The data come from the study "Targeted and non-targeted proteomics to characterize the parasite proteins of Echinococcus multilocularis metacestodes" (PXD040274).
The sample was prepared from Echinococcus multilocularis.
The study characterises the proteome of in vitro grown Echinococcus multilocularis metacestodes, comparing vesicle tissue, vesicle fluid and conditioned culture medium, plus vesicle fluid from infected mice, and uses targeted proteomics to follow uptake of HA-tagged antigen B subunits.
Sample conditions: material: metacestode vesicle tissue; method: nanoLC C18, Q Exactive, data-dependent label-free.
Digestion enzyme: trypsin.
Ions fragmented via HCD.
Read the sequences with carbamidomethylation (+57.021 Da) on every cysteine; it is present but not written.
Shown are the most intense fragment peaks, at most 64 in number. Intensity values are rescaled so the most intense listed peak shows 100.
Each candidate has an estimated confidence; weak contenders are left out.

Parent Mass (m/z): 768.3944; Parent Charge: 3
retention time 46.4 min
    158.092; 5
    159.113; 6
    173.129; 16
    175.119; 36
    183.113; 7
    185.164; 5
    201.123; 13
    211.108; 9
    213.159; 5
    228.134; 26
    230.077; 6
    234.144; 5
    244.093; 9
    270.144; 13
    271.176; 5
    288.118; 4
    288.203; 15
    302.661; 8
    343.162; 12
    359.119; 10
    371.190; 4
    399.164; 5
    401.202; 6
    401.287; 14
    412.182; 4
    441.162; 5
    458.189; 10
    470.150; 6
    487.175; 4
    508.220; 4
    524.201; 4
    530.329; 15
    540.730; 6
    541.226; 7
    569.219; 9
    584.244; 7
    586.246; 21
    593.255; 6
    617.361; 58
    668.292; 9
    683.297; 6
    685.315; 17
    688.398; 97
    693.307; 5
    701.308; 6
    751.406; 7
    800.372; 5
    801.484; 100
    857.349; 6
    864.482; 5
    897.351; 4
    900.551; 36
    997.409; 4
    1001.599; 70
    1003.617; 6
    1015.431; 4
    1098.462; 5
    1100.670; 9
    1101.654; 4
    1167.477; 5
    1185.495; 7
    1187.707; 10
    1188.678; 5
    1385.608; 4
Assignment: VQDNEVGDGTTSVTVLASELLR
Confidence in the match: 99%
Mods: none | Explained intensity: 82% | Backbone bonds with an ion: 16 of 21 | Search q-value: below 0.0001 | Source protein: T-complex protein 1 subunit beta (EmuJ_000702700, A0A068Y3Z8) | Taxon: Echinococcus multilocularis | Residues the ladder does not order: V1-Q2, N4-E5, G7-T10
Peak assignments:
m/z 158.092: y1-NH3
m/z 173.129: internal VT-CO
m/z 175.119: y1
m/z 183.113: internal VT-H2O
m/z 185.164: internal VL-CO
m/z 201.123: internal VT
m/z 211.108: b2-NH3
m/z 213.159: internal VL
m/z 228.134: b2
m/z 230.077: internal DN
m/z 244.093: internal QD
m/z 271.176: y2-NH3
m/z 288.118: internal ASE
m/z 288.203: y2
m/z 343.162: b3
m/z 359.119: internal DNE
m/z 401.202: internal LASE
m/z 401.287: y3
m/z 458.189: internal DNEV
m/z 487.175: internal QDNE
m/z 530.329: y4
m/z 569.219: b5-NH3
m/z 586.246: b5
m/z 617.361: y5
m/z 668.292: b6-NH3
m/z 685.315: b6
m/z 688.398: y6
m/z 801.484: y7
m/z 897.351: b9-NH3
m/z 900.551: y8
m/z 1001.599: y9
m/z 1015.431: b10
m/z 1098.462: b11-H2O
m/z 1100.670: y10
m/z 1185.495: b12-H2O
m/z 1187.707: y11
m/z 1385.608: b14-H2O